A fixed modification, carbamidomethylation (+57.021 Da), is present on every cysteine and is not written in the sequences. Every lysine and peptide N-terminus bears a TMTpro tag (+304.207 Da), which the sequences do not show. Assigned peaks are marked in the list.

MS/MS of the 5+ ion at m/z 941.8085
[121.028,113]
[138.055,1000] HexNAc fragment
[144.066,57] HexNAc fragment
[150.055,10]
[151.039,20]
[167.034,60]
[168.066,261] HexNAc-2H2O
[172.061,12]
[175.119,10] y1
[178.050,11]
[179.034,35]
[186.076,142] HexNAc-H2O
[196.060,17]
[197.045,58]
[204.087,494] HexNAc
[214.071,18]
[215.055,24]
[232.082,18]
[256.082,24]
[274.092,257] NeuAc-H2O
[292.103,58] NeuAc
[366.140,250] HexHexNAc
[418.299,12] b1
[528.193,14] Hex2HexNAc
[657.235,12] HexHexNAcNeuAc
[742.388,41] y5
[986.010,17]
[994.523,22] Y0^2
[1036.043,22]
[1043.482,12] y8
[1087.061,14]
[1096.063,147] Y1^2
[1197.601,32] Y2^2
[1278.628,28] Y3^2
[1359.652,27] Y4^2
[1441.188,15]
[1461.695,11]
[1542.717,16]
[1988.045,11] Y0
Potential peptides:
  LANLTQGEDQYYLR carrying about 2717 Da of N-glycan of unsettled composition (good)
Precursor neutral mass: 4704.006 Da

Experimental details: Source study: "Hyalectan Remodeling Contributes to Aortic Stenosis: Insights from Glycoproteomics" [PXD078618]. Sample origin: Homo sapiens. Sample details: material: aortic valve leaflet; extract: guanidine HCl extract, glycopeptide enriched (HILIC-Z); multiplexed groups: control valve, noncalcified and calcified regions of diseased valve, pooled reference. The sample was digested using trypsin. Acquired on Orbitrap Ascend with HCD.